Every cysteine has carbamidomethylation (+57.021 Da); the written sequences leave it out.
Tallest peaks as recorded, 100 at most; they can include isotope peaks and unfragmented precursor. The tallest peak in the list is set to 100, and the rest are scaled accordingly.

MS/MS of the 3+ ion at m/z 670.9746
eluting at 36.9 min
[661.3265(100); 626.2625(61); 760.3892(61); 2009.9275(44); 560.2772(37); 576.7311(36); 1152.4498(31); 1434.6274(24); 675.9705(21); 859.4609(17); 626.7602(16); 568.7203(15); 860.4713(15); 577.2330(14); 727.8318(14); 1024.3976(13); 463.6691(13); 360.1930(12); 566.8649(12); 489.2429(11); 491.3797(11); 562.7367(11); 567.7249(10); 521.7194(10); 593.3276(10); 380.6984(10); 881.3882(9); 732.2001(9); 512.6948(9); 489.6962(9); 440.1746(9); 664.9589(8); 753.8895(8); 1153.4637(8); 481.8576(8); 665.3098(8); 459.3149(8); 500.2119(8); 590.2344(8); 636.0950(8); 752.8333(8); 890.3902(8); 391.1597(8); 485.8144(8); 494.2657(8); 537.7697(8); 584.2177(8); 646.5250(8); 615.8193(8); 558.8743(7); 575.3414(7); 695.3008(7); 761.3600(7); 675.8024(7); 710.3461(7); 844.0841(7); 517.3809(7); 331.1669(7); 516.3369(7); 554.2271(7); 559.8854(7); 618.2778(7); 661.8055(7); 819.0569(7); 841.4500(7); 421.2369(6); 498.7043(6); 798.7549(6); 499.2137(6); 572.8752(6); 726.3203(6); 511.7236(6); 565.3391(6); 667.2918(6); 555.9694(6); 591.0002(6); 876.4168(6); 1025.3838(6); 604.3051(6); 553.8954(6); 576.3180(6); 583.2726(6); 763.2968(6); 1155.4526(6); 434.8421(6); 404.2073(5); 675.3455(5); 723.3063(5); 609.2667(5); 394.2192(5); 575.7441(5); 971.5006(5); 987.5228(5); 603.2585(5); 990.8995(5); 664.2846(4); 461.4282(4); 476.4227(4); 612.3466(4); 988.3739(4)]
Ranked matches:
1. NEFNSPDPVQVVTAEQGR with an aluminium ion in place of three protons (+23.958 Da); the site is not settled (90%)
Protein: TonB-dependent outer membrane receptor (CCNA_01155, A0A0H3C8S1)
Protein positions: 53-70
Taxon: Caulobacter vibrioides
Peaks accounted for: 331.1669 y6²⁺, 360.1930 y3, 380.6984 y7²⁺, 391.1597 b3, 421.2369 y8-H2O²⁺, 489.2429 y4, 494.2657 y9²⁺, 560.2772 y5, 661.3265 y6, 661.8055 y12²⁺, 664.9589 prec-H2O³⁺, 665.3098 prec-NH3³⁺, 710.3461 y13²⁺, 760.3892 y7, 841.4500 y8-H2O, 859.4609 y8, 860.4713 y8 M+1, 987.5228 y9, 1024.3976 b9, 1152.4498 b10, 1434.6274 b13-NH3

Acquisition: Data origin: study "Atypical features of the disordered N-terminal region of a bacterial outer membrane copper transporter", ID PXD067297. Taxon: Caulobacter vibrioides NA1000. Experimental condition: strain: NA1000; medium: PYE. Enzyme: trypsin. The mass spectrometer was timsTOF Pro.